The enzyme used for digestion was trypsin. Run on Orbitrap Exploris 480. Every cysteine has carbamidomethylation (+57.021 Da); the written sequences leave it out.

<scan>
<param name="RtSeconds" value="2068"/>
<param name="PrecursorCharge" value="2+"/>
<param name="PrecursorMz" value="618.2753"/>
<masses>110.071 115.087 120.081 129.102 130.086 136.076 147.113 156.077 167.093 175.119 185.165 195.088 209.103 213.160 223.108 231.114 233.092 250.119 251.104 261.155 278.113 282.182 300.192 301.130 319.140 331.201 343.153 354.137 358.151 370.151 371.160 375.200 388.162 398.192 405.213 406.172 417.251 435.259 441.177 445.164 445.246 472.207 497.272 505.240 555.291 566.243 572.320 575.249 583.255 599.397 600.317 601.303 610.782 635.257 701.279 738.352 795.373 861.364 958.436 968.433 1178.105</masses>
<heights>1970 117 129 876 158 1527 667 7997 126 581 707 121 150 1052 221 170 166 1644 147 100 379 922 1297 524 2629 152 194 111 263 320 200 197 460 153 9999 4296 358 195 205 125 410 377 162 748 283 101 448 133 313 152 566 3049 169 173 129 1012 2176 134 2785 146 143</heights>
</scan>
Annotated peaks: 175.119 (y1+), 375.200 (y3+), 738.352 (y6+), 795.373 (y7+), 398.192 (y7++), 958.436 (y8+), 278.113 (b2+), 441.177 (b3+), 635.257 (b5+), 250.119 (a2+), 358.151 (internal-YGH), 110.071 (immonium H), 136.076 (immonium Y)
Peptide call: NYYGHPEAER
Reliability: 0.99
Theoretical neutral mass: 1234.5367 Da
Error: -0.5 ppm
Cleavages seen: 6 of 9
Precursor neutral mass: 1234.536 Da
Specificity: one end was not made by the enzyme